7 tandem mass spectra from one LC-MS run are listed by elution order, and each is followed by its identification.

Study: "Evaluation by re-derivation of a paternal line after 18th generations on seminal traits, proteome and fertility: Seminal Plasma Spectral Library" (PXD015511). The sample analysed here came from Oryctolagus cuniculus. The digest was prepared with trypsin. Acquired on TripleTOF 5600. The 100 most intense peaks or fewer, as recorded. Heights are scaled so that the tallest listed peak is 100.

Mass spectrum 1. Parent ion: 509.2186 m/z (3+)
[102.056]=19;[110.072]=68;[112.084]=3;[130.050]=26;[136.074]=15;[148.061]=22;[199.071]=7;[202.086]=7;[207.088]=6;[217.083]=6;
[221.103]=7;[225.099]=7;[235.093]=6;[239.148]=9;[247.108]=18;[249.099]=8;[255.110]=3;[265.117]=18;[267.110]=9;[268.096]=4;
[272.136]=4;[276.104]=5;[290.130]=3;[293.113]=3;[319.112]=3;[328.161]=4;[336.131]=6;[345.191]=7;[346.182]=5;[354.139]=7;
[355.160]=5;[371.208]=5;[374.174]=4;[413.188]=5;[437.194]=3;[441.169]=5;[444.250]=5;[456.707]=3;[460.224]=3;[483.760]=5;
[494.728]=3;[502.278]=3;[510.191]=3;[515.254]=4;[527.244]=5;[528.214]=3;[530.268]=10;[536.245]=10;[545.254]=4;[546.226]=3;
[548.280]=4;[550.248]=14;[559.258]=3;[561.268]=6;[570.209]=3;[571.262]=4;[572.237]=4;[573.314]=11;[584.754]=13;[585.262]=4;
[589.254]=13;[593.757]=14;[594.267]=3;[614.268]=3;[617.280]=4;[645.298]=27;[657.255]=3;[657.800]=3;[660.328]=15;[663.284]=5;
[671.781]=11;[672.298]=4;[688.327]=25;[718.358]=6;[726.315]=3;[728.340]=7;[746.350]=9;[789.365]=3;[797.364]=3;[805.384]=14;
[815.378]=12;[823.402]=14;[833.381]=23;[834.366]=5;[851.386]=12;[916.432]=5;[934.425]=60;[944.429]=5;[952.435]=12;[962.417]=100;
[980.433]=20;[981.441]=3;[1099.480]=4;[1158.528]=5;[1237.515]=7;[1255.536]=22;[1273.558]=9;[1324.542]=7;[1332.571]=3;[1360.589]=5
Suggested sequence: EYVRDTSEHSSSE - near certain
Precursor error: +0.7 ppm
Matched intensity: 53%
Labelled peaks:
- 148.061: y1
- 235.093: y2
- 546.226: y5
- 617.280: y11++
- 293.113: b2
- 548.280: b4
- 851.386: b7
- 980.433: b8
- 559.258: b9++
- 130.050: y1-H2O
- 217.083: y2-H2O
- 528.214: y5-H2O
- 657.255: y6-H2O
- 374.174: b3-H2O
- 530.268: b4-H2O
- 645.298: b5-H2O
- 746.350: b6-H2O
- 833.381: b7-H2O
- 834.366: b7-NH3
- 962.417: b8-H2O
- 1099.480: b9-H2O
- 550.248: b9-H2O++
- 593.757: b10-H2O++
- 1273.558: b11-H2O
- 1360.589: b12-H2O
- 102.056: a1
- 265.117: a2
- 952.435: a8
- 207.088: int(HS-H2O)
- 225.099: int(HS)
- 249.099: int(EH-H2O)
- 267.110: int(EH)
- 272.136: int(RD)
- 336.131: int(SEH-H2O)
- 354.139: int(SEH)
- 110.072: imm. H
- 136.074: imm. Y
- 981.441: b8 iso1

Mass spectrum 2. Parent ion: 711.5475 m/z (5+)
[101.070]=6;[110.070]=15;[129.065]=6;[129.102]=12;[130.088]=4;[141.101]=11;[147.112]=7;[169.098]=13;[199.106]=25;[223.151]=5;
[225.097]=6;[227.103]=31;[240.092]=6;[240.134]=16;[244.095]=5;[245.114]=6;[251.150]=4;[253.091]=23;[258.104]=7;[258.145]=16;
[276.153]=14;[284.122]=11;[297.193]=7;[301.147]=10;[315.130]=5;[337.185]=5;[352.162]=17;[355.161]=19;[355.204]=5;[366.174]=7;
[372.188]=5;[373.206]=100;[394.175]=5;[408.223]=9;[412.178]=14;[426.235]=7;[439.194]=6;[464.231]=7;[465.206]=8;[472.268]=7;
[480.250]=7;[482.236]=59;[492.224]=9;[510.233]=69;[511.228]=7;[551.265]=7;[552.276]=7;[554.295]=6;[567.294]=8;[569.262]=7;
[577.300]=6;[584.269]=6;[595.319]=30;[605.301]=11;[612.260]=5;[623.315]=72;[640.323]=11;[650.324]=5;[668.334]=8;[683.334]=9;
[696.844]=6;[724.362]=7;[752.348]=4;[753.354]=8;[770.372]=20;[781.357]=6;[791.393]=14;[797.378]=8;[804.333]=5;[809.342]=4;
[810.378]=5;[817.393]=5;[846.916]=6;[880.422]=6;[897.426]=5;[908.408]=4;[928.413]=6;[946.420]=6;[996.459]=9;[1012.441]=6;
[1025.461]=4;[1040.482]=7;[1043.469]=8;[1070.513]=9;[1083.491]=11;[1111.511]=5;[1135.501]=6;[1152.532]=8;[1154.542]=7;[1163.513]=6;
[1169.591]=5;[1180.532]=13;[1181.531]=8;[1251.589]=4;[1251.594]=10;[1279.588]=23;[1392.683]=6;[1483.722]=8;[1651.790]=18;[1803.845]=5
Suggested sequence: ASVDHIPAKEQESPEGQVPAADQETSKDHVPEK - very likely
Precursor error: +1.2 ppm
Matched intensity: 67%
Labelled peaks:
- 147.112: y1
- 276.153: y2
- 373.206: y3
- 472.268: y4
- 724.362: y6
- 1169.591: y10
- 1483.722: y13
- 1651.790: y15
- 551.265: y15+++
- 258.145: b3
- 510.233: b5
- 623.315: b6
- 791.393: b8
- 1392.683: b13
- 696.844: b13++
- 1803.845: b17
- 129.102: y1-H2O
- 130.088: y1-NH3
- 355.204: y3-H2O
- 1152.532: y10-NH3
- 640.323: y11-H2O++
- 817.393: y15-H2O++
- 1180.532: y22-H2O++
- 240.134: b3-H2O
- 355.161: b4-H2O
- 492.224: b5-H2O
- 605.301: b6-H2O
- 482.236: a5
- 595.319: a6
- 141.101: int(PA-CO)
- 169.098: int(PA)
- 199.106: int(PE-CO)
- 225.097: int(DH-CO)
- 227.103: int(PE)
- 244.095: int(DQ)
- 251.150: int(HI)
- 253.091: int(DH)
- 284.122: int(PEG)
- 297.193: int(PAK)
- 315.130: int(EGQ)
- 352.162: int(VDH)
- 426.235: int(PAKE)
- 439.194: int(SVDH)
- 554.295: int(PAKEQ)
- 612.260: int(PAADQE)
- 683.334: int(PAKEQE)
- 101.070: imm. Q
- 110.070: imm. H

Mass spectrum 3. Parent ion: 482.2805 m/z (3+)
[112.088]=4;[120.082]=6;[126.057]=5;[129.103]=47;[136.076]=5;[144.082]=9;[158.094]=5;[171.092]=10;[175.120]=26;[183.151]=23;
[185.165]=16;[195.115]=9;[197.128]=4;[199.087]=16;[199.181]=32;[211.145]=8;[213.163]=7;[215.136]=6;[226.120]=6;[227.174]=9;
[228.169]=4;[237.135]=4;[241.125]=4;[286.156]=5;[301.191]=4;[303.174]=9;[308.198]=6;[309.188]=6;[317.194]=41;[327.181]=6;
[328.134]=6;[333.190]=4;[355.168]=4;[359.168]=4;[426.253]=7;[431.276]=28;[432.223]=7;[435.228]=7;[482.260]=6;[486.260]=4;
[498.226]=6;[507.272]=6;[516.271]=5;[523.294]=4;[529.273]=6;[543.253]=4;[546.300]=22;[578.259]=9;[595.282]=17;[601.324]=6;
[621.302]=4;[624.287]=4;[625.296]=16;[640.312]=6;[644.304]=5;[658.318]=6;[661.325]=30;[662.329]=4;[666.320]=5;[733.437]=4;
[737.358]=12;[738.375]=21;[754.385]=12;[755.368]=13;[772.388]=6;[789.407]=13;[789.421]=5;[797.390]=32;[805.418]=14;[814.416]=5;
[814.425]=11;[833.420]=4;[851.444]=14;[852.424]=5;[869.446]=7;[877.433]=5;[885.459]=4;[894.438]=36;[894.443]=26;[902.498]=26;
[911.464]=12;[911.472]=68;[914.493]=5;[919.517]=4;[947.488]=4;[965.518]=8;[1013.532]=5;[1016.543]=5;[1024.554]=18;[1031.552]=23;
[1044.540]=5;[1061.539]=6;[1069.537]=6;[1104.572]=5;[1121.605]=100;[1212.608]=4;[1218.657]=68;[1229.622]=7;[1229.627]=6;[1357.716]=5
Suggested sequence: LLPPLPPREDAAR - near certain
Precursor error: -0.1 ppm
Matched intensity: 40%
Labelled peaks:
- 175.120: y1
- 317.194: y3
- 432.223: y4
- 814.416: y7
- 911.472: y8
- 1024.554: y9
- 1121.605: y10
- 1218.657: y11
- 227.174: b2
- 158.094: y1-NH3
- 543.253: y5-H2O
- 797.390: y7-NH3
- 894.443: y8-NH3
- 1104.572: y10-NH3
- 601.324: y11-NH3++
- 199.181: a2
- 308.198: int(LPP)
- 595.282: int(PPRED)
- 666.320: int(PPREDA)
- 112.088: imm. R-NH3

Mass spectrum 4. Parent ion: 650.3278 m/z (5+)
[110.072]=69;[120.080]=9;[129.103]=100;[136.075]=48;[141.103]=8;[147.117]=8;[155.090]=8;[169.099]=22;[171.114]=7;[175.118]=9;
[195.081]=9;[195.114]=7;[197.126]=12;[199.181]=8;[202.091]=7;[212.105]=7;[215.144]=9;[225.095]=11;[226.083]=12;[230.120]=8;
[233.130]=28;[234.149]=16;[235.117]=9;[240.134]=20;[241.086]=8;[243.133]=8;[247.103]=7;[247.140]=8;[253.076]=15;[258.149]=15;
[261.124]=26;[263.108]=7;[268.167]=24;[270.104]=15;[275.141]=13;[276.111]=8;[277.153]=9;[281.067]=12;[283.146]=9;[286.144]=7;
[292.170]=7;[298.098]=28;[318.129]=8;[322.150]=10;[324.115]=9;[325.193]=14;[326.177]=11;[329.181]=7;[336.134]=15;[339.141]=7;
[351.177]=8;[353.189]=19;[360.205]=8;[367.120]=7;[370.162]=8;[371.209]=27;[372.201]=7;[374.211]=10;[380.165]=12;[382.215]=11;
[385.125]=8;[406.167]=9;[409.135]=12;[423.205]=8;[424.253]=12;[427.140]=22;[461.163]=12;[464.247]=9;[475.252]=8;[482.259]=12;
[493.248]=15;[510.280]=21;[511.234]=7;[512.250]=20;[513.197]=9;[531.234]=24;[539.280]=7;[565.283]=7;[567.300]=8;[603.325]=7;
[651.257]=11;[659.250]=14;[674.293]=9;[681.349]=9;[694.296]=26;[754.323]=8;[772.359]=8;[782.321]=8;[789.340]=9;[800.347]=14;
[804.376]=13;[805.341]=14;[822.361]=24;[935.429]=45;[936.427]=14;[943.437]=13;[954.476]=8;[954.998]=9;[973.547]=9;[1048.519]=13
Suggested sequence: YKPAVNQIEC[Carbamidomethyl]HPYLTQEKLIQYC[Carbamidomethyl]HSK - very likely
Precursor error: +2.2 ppm
Matched intensity: 39%
Labelled peaks:
- 234.149: y2
- 371.209: y3
- 531.234: y4
- 694.296: y5
- 822.361: y6
- 935.429: y7
- 1048.519: y8
- 954.476: y15++
- 292.170: b2
- 195.114: b3++
- 129.103: y1-H2O
- 353.189: y3-H2O
- 339.141: y5-NH3++
- 805.341: y6-NH3
- 275.141: b2-NH3
- 268.167: int(PAV)
- 374.211: int(PYL)
- 427.140: int(EC[Carbamidomethyl]H)
- 461.163: int(YC[Carbamidomethyl]H)
- 110.072: imm. H
- 136.075: imm. Y
- 936.427: y7 iso1

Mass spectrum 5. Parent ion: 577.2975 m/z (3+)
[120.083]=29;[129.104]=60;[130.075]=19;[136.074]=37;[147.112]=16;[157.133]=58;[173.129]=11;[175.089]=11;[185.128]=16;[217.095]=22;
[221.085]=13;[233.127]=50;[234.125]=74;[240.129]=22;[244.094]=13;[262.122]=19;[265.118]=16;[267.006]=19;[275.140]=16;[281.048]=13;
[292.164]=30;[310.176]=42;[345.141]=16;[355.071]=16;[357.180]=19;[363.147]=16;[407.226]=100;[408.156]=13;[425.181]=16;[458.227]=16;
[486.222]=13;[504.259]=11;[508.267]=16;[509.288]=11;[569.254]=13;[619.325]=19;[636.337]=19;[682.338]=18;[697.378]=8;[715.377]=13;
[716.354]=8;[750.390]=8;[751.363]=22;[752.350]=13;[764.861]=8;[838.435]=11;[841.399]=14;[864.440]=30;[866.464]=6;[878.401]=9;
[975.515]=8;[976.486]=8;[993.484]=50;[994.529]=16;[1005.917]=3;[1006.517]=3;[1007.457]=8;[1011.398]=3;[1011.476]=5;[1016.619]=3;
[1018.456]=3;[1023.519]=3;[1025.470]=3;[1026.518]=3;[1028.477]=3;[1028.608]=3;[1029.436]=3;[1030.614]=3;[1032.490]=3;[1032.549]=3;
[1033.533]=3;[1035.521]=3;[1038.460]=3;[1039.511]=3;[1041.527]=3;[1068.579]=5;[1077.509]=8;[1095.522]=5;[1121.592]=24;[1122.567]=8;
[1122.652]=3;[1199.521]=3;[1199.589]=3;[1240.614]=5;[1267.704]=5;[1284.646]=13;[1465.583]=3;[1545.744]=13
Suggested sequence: AINFYKEIDQTPYK - near certain
Precursor error: -0.9 ppm
Matched intensity: 43%
Labelled peaks:
- 147.112: y1
- 310.176: y2
- 407.226: y3
- 508.267: y4
- 636.337: y5
- 751.363: y6
- 864.440: y7
- 993.484: y8
- 1121.592: y9
- 1284.646: y10
- 716.354: y11++
- 1545.744: y12
- 185.128: b2
- 292.164: y2-H2O
- 764.861: y12-NH3++
- 1077.509: b9-NH3
- 157.133: a2
- 345.141: int(DQT)
- 425.181: int(NFY)
- 120.083: imm. F
- 136.074: imm. Y

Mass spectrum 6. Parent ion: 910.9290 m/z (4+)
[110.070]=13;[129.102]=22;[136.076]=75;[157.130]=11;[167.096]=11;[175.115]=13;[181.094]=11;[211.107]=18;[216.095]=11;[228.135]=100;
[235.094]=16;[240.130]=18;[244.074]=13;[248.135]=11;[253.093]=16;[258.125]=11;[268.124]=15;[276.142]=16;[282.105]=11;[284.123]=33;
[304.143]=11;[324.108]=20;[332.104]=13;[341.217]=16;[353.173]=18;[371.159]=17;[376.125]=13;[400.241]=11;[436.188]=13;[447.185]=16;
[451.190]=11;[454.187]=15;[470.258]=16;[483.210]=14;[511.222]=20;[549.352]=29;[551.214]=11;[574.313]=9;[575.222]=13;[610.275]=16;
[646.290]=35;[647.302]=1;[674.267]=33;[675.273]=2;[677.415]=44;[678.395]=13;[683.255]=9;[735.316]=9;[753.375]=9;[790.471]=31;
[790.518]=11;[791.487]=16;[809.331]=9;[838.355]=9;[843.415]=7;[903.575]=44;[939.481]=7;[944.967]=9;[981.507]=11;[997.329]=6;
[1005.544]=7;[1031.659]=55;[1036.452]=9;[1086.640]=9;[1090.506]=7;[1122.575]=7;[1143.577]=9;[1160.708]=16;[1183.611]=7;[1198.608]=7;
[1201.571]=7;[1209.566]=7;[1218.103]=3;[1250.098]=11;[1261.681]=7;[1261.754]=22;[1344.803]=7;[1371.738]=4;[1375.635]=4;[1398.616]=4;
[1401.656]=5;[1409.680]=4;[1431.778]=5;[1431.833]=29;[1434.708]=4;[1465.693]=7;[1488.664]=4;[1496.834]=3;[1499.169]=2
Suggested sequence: VQLEPGESM[Oxidation]GVYC[Carbamidomethyl]TNAYDDSM[Oxidation]TEKLIQFVKR - very likely
Precursor error: -0.7 ppm
Matched intensity: 41%
Labelled peaks:
- 175.115: y1
- 549.352: y4
- 677.415: y5
- 903.575: y7
- 1031.659: y8
- 1160.708: y9
- 1261.754: y10
- 944.967: y15++
- 228.135: b2
- 341.217: b3
- 470.258: b4
- 753.375: b7
- 1431.833: y12-CH4SO
- 211.107: b2-NH3
- 284.123: int(EPG)
- 376.125: int(C[Carbamidomethyl]TN)
- 136.076: imm. Y

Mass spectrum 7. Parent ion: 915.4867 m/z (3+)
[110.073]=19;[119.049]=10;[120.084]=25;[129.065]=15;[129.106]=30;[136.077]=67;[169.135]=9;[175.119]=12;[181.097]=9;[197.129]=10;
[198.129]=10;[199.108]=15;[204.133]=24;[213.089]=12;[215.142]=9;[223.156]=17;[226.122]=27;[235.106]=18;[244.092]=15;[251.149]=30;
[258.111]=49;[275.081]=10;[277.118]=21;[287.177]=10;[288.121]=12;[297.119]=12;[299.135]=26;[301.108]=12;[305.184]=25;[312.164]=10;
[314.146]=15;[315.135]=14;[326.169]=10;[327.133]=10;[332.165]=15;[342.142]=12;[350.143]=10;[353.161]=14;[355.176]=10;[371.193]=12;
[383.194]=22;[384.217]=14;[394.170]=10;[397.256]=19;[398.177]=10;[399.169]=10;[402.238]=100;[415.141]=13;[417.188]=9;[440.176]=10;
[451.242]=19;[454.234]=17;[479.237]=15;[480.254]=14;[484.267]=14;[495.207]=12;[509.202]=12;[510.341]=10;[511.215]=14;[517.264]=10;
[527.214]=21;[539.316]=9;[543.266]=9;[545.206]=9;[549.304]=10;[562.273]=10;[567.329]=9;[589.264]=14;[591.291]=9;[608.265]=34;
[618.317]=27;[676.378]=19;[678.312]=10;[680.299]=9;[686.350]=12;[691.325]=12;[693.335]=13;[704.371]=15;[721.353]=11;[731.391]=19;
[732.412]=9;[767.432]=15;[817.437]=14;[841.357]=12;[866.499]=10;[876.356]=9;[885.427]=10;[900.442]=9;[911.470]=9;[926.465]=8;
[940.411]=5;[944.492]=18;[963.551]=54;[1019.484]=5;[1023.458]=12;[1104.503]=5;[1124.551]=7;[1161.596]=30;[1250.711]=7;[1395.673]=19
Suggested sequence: GAEILADTFKDYAVSTVPVADALHLK - very likely
Precursor error: -1.8 ppm
Matched intensity: 26%
Labelled peaks:
- 397.256: y3
- 510.341: y4
- 767.432: y7
- 384.217: y7++
- 866.499: y8
- 963.551: y9
- 1250.711: y12
- 129.065: b2
- 258.111: b3
- 371.193: b4
- 484.267: b5
- 1161.596: b11
- 1395.673: b13
- 900.442: b9-H2O
- 383.194: int(PVAD)
- 110.073: imm. H
- 120.084: imm. F
- 136.077: imm. Y